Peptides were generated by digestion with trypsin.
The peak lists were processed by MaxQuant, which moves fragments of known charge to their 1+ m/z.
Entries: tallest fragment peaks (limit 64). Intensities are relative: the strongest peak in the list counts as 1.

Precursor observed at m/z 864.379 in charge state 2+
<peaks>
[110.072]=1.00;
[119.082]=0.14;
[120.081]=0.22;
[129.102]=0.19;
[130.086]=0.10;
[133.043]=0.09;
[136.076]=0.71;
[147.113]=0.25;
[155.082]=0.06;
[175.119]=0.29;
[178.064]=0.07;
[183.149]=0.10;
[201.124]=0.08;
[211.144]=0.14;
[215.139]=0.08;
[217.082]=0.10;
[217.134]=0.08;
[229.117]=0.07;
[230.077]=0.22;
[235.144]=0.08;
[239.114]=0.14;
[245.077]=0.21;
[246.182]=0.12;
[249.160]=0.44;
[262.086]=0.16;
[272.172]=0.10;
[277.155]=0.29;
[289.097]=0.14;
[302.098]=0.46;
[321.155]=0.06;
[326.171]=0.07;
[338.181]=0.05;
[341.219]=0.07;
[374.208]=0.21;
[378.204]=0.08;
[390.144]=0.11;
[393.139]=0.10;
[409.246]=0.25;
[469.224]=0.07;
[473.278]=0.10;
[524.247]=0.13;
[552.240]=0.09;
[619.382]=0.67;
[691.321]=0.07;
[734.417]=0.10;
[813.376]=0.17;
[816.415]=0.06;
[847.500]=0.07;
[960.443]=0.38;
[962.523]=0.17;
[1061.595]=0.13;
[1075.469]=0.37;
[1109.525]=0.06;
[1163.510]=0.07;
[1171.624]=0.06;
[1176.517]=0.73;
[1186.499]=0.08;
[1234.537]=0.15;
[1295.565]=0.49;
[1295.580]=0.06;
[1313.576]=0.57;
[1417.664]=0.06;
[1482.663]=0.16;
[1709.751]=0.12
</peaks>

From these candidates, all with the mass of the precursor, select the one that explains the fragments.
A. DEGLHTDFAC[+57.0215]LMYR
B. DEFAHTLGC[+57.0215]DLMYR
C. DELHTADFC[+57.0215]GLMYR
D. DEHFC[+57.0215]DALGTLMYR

A
Matching the b and y ions to the spectrum gives 11 for A, 4 for B, 4 for C and 4 for D.

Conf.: 98%
Assigned peaks: 110.072 = imm H; 1176.517 = y9; 136.076 = imm Y; 1313.576 = y10; 1295.565 = y10-18; 302.098 = b3; 960.443 = y7; 1075.469 = y8; 175.119 = y1; 120.081 = imm F; 245.077 = b2; 813.376 = y6; 239.114 = HT internal; 524.247 = a5; 217.082 = a2; 552.240 = b5; 133.043 = imm C(cam); 469.224 = y3; 321.155 = y2-17; 338.181 = y2